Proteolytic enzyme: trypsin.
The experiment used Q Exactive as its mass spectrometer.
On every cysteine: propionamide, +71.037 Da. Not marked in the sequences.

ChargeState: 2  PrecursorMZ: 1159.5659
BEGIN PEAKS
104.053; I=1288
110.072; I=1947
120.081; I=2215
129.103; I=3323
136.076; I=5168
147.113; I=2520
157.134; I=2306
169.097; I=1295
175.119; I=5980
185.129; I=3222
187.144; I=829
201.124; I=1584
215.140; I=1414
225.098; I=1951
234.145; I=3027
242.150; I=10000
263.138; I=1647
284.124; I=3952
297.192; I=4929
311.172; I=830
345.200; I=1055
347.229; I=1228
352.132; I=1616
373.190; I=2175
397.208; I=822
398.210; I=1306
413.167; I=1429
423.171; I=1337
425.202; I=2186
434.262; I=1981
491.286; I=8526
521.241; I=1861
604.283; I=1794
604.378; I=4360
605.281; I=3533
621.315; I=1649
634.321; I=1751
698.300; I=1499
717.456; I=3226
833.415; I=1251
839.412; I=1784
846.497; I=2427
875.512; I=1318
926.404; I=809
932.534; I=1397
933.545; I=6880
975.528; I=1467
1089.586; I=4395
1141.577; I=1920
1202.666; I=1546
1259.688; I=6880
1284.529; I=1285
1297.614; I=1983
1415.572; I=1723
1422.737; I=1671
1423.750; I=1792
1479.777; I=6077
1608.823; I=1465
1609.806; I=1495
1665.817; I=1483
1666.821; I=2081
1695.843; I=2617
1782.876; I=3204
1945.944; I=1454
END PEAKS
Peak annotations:
147.113 y1
234.145 y2
347.229 y3
434.262 y4
491.286 y5
604.378 y6
717.456 y7
846.497 y8
975.528 y9
1089.586 y10
1202.666 y11
1259.688 y12
1422.737 y13
1479.777 y14
1608.823 y15
1695.843 y16
1782.876 y17
1945.944 y18
185.129 b2
242.150 b3
373.190 b4
129.103 y1-H2O
839.412 y16-H2O 2+
605.281 b6-H2O
157.134 a2
201.124 internal-SL
352.132 internal-GMY
104.053 imm. M
136.076 imm. Y
1423.750 y13 M+1
Best match: ALGMYSSEGYGLNEELLGSLSK
Confidence in the match: near certain
Mods: none
Chemical formula: C101H160N24O36S
Monoisotopic mass: 2317.1148 Da
Precursor error: +1.1 ppm
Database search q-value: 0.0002
Measured neutral mass: 2317.117 Da
Order taken from the database: A1-L2